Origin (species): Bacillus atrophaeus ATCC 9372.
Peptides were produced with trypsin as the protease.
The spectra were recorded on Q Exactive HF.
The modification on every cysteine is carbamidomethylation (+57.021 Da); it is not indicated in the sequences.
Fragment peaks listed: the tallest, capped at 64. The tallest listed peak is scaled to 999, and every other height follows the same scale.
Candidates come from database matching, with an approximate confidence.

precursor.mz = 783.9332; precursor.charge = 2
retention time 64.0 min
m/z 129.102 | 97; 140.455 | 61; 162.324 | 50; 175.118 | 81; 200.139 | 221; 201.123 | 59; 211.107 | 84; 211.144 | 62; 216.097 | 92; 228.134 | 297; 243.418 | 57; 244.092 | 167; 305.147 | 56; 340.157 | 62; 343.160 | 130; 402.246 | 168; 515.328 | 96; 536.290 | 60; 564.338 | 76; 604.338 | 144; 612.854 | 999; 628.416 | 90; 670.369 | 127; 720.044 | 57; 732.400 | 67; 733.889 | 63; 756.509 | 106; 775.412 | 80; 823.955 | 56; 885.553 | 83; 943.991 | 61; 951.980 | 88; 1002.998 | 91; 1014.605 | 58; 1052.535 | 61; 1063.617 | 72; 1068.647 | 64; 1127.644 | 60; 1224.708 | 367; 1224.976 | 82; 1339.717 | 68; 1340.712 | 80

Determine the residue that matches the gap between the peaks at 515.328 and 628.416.
The gap amounts to 113.088; the matching residue is leucine or isoleucine (L/I) at residue mass 113.084.

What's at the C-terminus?
Arginine, R.

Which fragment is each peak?
175.118 y1 +R
402.246 y3 +IN
515.328 y4 +I
628.416 y5 +L
756.509 y6 +K
885.553 y7 +E
1127.644 y9 +NQ
564.338 y9++
1224.708 y10 +P
612.854 y10++
1339.717 y11 +D
670.369 y11++
228.134 b2 +NL
343.160 b3 +D
1052.535 b9
604.338 y10-NH3++
211.107 b2-NH3
200.139 a2
775.412 precursor-NH3++
1340.712 y11 M+1

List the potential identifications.
1) NLDPNQEKLIINR - 0.99

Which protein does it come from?
Glycosyltransferase (BATR1942_14760, A0ABM5M178), residues 273 to 285.

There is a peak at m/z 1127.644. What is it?
m/z 1127.644 is assigned as y9, that is, the last 9 residues (NQEKLIINR), charge 1+.

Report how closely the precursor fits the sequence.
The calculated m/z comes out at 783.9336, for an error of -0.5 ppm.

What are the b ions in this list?
b2, b3 and b9.